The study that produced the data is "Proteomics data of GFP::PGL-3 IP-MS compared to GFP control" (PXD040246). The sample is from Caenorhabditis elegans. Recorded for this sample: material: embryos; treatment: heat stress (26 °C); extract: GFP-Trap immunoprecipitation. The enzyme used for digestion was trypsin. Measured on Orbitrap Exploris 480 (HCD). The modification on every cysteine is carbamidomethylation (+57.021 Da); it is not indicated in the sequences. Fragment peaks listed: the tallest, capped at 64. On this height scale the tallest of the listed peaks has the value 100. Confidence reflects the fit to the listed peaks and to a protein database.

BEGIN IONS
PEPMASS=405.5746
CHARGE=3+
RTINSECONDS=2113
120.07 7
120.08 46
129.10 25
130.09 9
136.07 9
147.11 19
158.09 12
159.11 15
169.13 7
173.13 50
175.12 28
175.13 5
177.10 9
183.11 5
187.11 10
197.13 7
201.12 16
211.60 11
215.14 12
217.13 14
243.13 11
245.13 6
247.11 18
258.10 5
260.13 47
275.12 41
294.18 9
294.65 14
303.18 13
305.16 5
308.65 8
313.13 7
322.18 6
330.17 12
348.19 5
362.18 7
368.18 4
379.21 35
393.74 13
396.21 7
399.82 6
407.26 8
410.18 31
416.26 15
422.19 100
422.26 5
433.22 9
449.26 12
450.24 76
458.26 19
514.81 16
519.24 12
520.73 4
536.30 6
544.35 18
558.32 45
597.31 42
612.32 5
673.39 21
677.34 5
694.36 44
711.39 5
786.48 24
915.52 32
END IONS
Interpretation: VSIELEKLGAR
Reliability: near certain
Mods: none
Chemical formula: C53H95N15O17
Calculated monoisotopic mass: 1213.7030 Da
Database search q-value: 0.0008
Measured neutral mass: 1213.702 Da
Residues the ladder does not order: G9-A10
Marked peaks:
  158.09 y1-NH3
  159.11 a2
  175.12 y1
  187.11 b2
  303.18 y3
  330.17 int SIE
  393.74 y7++
  416.26 y4
  449.26 y8-H2O++
  458.26 y8++
  514.81 y9++
  544.35 y5
  558.32 y10++
  673.39 y6
  786.48 y7
  915.52 y8